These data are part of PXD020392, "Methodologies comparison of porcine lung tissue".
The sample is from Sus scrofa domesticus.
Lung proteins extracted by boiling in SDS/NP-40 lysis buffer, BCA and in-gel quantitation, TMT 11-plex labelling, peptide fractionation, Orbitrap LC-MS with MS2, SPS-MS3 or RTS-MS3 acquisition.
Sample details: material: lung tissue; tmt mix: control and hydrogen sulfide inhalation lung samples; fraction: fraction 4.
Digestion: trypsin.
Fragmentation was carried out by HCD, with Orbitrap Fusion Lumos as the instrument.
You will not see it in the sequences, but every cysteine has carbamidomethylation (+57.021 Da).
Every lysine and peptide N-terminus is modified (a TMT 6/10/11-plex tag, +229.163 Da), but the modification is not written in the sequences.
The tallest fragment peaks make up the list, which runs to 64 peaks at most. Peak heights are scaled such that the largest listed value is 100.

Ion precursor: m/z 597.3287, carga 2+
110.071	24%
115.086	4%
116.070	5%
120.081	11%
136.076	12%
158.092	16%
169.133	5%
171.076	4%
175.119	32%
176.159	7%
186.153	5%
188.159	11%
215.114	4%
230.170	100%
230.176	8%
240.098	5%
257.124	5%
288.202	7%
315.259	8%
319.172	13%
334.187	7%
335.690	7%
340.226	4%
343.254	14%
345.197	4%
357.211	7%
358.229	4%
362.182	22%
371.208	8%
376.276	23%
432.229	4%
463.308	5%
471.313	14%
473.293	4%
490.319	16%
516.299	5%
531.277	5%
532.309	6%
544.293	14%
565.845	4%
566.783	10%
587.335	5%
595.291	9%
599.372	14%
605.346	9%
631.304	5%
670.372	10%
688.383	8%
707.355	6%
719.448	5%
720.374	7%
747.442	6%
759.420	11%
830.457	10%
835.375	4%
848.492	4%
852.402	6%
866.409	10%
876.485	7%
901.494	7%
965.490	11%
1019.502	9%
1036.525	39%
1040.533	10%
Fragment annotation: 175.119 is y1 | 319.172 is y3 | 343.254 is b1 | 471.313 is b2 | 599.372 is b3 | 158.092 is y1-17 | 215.114 is y2-17 | 315.259 is a1 | 120.081 is imm(F) | 230.170 is whole tag
Candidate sequences:
  LQQFESGR (confident)
Calculated monoisotopic mass: 1192.6403 Da | Bonds covered: 5 of 7 | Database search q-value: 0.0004 | Organism: Sus scrofa